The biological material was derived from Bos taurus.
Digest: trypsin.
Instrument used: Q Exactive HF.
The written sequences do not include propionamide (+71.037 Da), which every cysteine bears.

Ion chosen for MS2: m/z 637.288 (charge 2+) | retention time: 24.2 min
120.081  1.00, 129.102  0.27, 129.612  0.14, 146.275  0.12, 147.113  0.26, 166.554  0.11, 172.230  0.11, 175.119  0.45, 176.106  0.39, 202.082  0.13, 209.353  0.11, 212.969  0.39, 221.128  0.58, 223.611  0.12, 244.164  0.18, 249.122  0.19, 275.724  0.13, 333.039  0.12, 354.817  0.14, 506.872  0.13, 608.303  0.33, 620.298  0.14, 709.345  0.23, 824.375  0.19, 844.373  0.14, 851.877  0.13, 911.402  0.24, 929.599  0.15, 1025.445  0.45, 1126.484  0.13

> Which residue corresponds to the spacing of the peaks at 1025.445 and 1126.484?
The gap equals 101.039 and corresponds to threonine (T), which has a residue mass of 101.048.

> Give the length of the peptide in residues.
11 residues.

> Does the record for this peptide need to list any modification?
Modifications to report: none.

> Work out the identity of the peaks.
147.113: y1 +K
608.303: y5
709.345: y6 +T
824.375: y7 +D
911.402: y8 +S
1025.445: y9 +N
1126.484: y10 +T
249.122: b2 +FT
129.102: y1-H2O
221.128: a2
202.082: int(NS)
120.081: imm(F)

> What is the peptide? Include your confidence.
FTNSDTPNSYK
How sure: very high, 99%
Also possible: none

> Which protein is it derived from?
Torsin-1A-interacting protein 1 (TOR1AIP1, F1N4E5), residues 557 to 567.

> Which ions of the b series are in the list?
b2.

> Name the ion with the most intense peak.
mz=120.081; ion=imm(F); description=the immonium ion of phenylalanine

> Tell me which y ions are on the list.
y1, y5, y6, y7, y8, y9 and y10.